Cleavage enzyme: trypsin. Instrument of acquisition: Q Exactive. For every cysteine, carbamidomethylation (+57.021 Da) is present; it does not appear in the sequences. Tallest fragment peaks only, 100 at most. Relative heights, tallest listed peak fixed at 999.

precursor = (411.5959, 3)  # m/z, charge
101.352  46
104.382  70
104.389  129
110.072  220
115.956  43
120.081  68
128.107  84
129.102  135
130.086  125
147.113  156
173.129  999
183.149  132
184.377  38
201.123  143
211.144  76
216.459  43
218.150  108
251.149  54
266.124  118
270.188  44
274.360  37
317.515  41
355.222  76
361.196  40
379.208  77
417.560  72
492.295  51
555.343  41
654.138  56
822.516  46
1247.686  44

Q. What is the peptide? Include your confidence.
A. SILPLHQLLAK, near certain

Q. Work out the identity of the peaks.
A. y1 147.11; y2 218.15; y6^2 355.22; y7 822.52; b2 201.12; y1-H2O 129.10; y1-NH3 130.09; a2 173.13; LP-CO internal 183.15; LP internal 211.14; LH internal 251.15; HQ internal 266.12; LHQ internal 379.21; LHQL internal 492.30; immonium H 110.07